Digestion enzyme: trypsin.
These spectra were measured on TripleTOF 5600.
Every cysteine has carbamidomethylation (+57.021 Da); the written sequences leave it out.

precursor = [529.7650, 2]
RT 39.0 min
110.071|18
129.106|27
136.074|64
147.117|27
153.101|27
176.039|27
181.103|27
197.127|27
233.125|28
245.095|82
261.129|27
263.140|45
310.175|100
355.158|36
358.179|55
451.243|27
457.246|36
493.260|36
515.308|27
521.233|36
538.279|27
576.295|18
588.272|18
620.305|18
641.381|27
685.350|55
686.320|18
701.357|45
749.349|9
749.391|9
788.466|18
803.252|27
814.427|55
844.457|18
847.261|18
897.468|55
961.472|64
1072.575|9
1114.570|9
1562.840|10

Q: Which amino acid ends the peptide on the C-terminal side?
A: K, lysine.

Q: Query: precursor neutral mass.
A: That works out to 1057.515 Da: (m/z − 1.00728) × 2.

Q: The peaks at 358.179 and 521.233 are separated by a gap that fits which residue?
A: Gap 163.054: tyrosine (Y), residue mass 163.063.

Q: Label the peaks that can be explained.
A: 310.175: y2 +YK, 538.279: y4 +VE, 701.357: y5 +Y, 814.427: y6 +I, 961.472: y7 +M(ox), 245.095: b2 +PM(ox), 358.179: b3 +I, 521.233: b4 +Y, 620.305: b5 +V, 749.349: b6 +E, 261.129: y4-NH3++, 897.468: y7-CH4SO, 685.350: b6-CH4SO, 263.140: int. YV, 136.074: Y immonium

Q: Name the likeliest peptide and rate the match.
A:
* PM(ox)IYVEYK	very high, 98%

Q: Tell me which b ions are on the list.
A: b2, b3, b4, b5 and b6.

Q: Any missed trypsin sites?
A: Zero.

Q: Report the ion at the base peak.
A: The identity of the m/z 310.175 peak is y2: the last 2 residues (YK), charge 1+.